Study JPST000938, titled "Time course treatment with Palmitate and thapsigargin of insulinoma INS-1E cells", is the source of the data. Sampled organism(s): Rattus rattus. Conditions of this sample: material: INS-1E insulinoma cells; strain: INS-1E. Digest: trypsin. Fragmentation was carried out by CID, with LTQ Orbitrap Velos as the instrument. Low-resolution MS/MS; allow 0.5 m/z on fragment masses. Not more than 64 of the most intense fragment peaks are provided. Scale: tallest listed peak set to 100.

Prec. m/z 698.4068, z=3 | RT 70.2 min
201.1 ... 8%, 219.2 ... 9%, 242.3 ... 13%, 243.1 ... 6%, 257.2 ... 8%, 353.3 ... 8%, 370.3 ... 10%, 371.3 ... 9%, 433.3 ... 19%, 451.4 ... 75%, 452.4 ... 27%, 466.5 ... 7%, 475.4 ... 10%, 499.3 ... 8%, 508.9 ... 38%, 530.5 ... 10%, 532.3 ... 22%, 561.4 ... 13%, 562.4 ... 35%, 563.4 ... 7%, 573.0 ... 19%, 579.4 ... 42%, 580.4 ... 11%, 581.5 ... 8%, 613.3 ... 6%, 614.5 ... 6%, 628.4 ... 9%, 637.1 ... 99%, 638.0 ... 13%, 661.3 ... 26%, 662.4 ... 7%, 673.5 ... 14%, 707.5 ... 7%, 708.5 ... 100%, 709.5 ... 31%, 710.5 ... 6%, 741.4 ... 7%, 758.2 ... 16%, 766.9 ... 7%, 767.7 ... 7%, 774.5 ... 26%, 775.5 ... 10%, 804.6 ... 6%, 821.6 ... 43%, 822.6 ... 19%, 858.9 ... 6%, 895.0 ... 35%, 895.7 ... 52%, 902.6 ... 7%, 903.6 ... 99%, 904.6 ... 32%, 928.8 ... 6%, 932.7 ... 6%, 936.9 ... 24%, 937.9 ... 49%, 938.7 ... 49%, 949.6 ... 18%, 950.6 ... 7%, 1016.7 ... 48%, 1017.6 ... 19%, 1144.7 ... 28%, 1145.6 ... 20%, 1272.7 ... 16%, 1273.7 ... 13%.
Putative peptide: (+304.21)-QVELELQQIEQK(+304.21) (99%)
PTMs: an iTRAQ 8-plex tag on the N-terminus and an iTRAQ 8-plex tag on K12; Molecular formula: C78[13C]14H157N23[15N]2O29; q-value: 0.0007; Protein match: Vacuolar protein sorting-associated protein 52 homolog (Vps52, O55166); Observed mass: 2092.199 Da; Stretches of unproven order: none
Fragment ions: 451.4: y1 | 579.4: y2 | 708.5: y3 | 821.6: y4 | 949.6: y5 | 475.4: y5++ | 433.3: b1 | 532.3: b2 | 661.3: b3 | 774.5: b4 | 903.6: b5 | 1016.7: b6 | 508.9: b6++ | 1144.7: b7 | 573.0: b7++ | 1272.7: b8 | 637.1: b8++ | 758.2: b10++ | 561.4: y2-H2O | 562.4: y2-NH3 | 804.6: y4-NH3 | 932.7: y5-NH3 | 530.5: y6-H2O++ | 452.4: y1 isotope | 563.4: y2-NH3 isotope | 580.4: y2 isotope | 662.4: b3 isotope | 709.5: y3 isotope | 775.5: b4 isotope | 822.6: y4 isotope | 904.6: b5 isotope | 950.6: y5 isotope | 1017.6: b6 isotope | 1145.6: b7 isotope | 1273.7: b8 isotope